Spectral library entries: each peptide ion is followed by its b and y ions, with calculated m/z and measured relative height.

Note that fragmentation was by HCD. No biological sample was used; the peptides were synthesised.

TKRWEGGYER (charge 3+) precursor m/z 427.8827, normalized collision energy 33
175.119   260 (y1),
234.116   20 (y3²⁺),
262.627   20 (y4²⁺),
286.669   130 (b4²⁺),
304.162   130 (y2),
351.190   70 (b5²⁺),
379.701   20 (b6²⁺),
386.251   370 (b3),
408.212   20 (b7²⁺),
467.225   90 (y3),
524.246   200 (y4),
572.330   100 (b4),
581.268   1000 (y5),
701.373   30 (b5),
710.310   390 (y6),
815.416   10 (b7),
896.390   50 (y7)

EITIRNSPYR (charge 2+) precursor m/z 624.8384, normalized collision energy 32
175.119   1000 (y1),
243.134   290 (b2),
344.182   250 (b3),
396.709   50 (y6²⁺),
453.251   100 (y7²⁺),
503.775   360 (y8²⁺),
522.267   30 (y4),
560.317   630 (y9²⁺),
636.310   60 (y5),
792.411   160 (y6),
905.495   70 (y7),
1006.543   160 (y8),
1074.558   220 (b9)

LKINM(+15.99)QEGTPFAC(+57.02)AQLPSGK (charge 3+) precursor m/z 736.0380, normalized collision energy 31
147.113   40 (y1),
204.134   100 (y2),
242.186   70 (b2),
291.166   100 (y3),
355.270   20 (b3),
388.219   1000 (y4),
430.718   50 (y8²⁺),
465.739   10 (b8²⁺),
466.237   20 (y9²⁺),
469.313   10 (b4),
501.303   210 (y5),
516.263   50 (b9²⁺),
539.771   10 (y10²⁺),
564.790   30 (b10²⁺),
588.298   430 (y11²⁺),
616.349   30 (b5),
629.362   120 (y6),
638.324   10 (b11²⁺),
638.821   20 (y12²⁺),
673.842   10 (b12²⁺),
700.399   260 (y7),
744.407   40 (b6),
789.376   50 (b14²⁺),
860.429   380 (y8),
873.450   90 (b7),
930.471   80 (b8),
931.467   430 (y9),
1031.519   280 (b9),
1078.535   150 (y10),
1175.588   180 (y11),
1275.640   20 (b11),
1276.635   20 (y12),
1346.677   30 (b12)

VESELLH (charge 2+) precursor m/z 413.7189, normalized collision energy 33
156.077   1000 (y1),
229.118   180 (b2),
269.161   330 (y2),
382.245   110 (y3),
511.287   30 (y4),
598.320   260 (y5),
727.362   130 (y6)

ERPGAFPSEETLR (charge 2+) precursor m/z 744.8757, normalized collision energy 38
175.119   971 (y1),
286.151   600 (b2),
288.203   171 (y2),
378.195   86 (b7²⁺),
389.251   171 (y3),
518.293   314 (y4),
602.304   143 (y11²⁺),
647.336   114 (y5),
658.331   314 (b6),
680.354   428 (y12²⁺),
831.421   857 (y7),
842.416   114 (b8),
971.458   229 (b9),
978.489   229 (y8),
1049.526   171 (y9),
1100.501   200 (b10),
1106.548   171 (y10),
1203.600   1000 (y11)